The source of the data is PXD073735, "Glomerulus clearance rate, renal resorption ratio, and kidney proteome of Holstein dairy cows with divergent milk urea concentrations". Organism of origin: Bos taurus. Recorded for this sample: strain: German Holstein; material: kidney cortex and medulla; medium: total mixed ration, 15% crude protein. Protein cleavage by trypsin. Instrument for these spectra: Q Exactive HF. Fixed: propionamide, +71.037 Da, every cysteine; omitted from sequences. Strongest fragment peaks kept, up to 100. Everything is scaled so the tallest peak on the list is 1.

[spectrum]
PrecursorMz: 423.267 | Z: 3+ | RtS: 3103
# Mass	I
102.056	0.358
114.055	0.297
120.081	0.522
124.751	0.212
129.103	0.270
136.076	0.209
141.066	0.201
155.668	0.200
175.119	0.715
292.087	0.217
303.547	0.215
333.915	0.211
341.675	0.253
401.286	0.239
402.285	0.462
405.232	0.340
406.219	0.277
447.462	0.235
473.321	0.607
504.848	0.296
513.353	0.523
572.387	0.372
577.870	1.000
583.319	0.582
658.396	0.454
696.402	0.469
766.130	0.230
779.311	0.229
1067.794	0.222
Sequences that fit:
1. [Acetyl]-AELRALVAVKR, probability 99%
Calculated mass: 1266.7772 Da; Explained intensity: 52%; Bond coverage: 7 of 10; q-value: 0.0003; Stretches of unproven order: L3-A5, V9-K10
Fragment matches: imm. E = 102.056; b1 = 114.055; y1 = 175.119; y3 = 402.285; y4 = 473.321; y9²⁺ = 513.353; y5 = 572.387; y10²⁺ = 577.870; b5 = 583.319; b6 = 696.402